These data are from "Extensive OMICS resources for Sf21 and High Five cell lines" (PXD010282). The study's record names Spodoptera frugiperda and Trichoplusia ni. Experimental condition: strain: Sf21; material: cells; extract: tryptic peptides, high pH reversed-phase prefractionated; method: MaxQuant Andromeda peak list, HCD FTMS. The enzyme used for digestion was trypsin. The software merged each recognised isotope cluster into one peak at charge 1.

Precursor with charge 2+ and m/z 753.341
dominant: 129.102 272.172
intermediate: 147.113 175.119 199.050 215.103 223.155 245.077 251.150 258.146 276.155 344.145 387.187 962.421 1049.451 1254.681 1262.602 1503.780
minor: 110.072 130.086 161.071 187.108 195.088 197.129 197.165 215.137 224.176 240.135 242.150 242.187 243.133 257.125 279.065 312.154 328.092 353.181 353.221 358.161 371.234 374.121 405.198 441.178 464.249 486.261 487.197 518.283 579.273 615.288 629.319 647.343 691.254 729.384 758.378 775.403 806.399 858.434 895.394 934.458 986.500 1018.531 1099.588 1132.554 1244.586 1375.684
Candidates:
1. VDEISPEFDSDPR: high, 99%
PTMs: none | Formula: C64H96N16O26 | Monoisotopic mass: 1504.6682 Da | Bonds covered: 6 of 12 | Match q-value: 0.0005 | Protein: Beta-galactosidase (LOC118266728, A0A9R0EIG9) | Species: Spodoptera frugiperda
Identified fragments: y1 175.119; y2 272.172; y8 962.421; y9 1049.451; b2 215.103; b3 344.145; a2 187.108; int. DEI 358.161; int. PEFDSD 691.254